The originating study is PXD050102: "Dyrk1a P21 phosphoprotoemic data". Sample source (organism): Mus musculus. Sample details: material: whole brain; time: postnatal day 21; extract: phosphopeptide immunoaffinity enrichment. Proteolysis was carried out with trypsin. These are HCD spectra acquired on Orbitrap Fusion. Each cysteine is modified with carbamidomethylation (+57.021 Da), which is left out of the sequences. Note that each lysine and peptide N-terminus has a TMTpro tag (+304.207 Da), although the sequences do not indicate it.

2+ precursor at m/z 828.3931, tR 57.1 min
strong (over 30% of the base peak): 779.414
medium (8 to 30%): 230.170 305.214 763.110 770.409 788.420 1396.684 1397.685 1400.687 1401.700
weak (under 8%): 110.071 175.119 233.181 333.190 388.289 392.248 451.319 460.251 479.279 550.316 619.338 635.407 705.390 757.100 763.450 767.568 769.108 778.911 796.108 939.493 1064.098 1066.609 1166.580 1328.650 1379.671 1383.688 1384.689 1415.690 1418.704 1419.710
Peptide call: SSAS[Phospho]FSTTAVSAR
Confidence: fairly confident
Lower-ranked matches: none found
Formula: C60[13C]7H112N17[15N]2O27P
Monoisotopic mass: 1654.7888 Da
Precursor mass error: -10.4 ppm
Share of listed intensity explained: 42%
Bonds covered: 7 of 12
Protein match: Syntaxin-binding protein 1 (Stxbp1, O08599)
Position in protein: 506-518
Species: Mus musculus
Neutral mass: 1654.772 Da
Residues the ladder does not order: F5-S6, T7-V10, S11-A12
Identified fragments: 175.119 = y1 +R | 333.190 = y3 +SA | 705.390 = y7 | 939.493 = y9 +FS | 392.248 = b1 +S | 479.279 = b2 +S | 550.316 = b3 +A | 1166.580 = y12-H3PO4 | 619.338 = b4-H3PO4 | 779.414 = precursor-H3PO4++ | 305.214 = intact tag